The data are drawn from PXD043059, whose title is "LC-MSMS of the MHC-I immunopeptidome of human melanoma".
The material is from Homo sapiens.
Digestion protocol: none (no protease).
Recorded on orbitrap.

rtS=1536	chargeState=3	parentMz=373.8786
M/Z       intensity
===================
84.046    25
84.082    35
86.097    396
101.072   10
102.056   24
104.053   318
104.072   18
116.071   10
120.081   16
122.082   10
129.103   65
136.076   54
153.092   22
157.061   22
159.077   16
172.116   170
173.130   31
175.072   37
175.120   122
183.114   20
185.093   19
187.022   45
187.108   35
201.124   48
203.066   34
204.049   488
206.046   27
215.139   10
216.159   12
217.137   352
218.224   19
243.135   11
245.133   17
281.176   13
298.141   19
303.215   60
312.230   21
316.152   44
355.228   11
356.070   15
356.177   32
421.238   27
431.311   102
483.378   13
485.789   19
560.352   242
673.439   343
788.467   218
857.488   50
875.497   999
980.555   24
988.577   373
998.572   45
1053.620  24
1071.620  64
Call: MISDIEKKR
Reliability: 0.99
Calculated monoisotopic mass: 1118.6118 Da; Intensity explained: 75%; Backbone bonds with an ion: 8 of 8; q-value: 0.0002; Protein's organism: Homo sapiens
What each peak is: 84.046 -> Imm-E-H2O, 84.082 -> Imm-K-NH3, 86.097 -> Imm-L/I, 102.056 -> Imm-E, 104.053 -> Imm-M, 173.130 -> internal-IS-CO, 175.072 -> internal-SD-CO, 175.120 -> y1, 183.114 -> internal-IS-H2O, 201.124 -> internal-IS, 203.066 -> internal-SD, 215.139 -> internal-IE-CO, 216.159 -> y3++, 217.137 -> a2, 243.135 -> internal-IE, 245.133 -> b2, 298.141 -> internal-ISD-H2O, 303.215 -> y2, 316.152 -> internal-ISD, 431.311 -> y3, 485.789 -> y8-H2O++, 560.352 -> y4, 673.439 -> y5, 788.467 -> y6, 857.488 -> y7-H2O, 875.497 -> y7, 988.577 -> y8